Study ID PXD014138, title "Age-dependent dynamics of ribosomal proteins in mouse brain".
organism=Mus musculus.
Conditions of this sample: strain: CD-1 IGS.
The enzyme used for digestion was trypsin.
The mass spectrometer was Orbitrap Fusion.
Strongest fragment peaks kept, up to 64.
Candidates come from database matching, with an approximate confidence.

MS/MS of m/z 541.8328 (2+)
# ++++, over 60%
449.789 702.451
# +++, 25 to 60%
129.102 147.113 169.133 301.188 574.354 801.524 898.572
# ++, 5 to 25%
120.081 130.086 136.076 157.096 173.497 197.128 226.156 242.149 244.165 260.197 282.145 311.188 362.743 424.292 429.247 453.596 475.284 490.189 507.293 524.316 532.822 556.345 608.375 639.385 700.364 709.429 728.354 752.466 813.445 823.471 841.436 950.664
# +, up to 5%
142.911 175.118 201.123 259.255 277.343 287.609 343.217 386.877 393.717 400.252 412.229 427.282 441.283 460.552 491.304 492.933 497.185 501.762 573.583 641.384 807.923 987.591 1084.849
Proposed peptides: {"(+27.99)-GVPVKVTNIK": "90%"}
Mods: formylation on the N-terminus
Theoretical neutral mass: 1081.6495 Da
Protein: Argininosuccinate synthase (Ass1, P16460)
Residues: 230-239
Residues the ladder does not order: G1-V2
Marked peaks:
ion	m/z
y1-H2O	129.102
y1-NH3	130.086
y1	147.113
a2	157.096
int. VP-CO	169.133
int. VP	197.128
int. VT	201.123
y2	260.197
b3	282.145
y6-NH3++	343.217
int. VPVK	424.292
y8++	449.789
y4	475.284
b5-H2O	491.304
precursor-H2O++	532.822
y5-H2O	556.345
y5	574.354
b6	608.375
int. PVKVTN	639.385
y6	702.451
b7	709.429
y7	801.524
b8	823.471
y8	898.572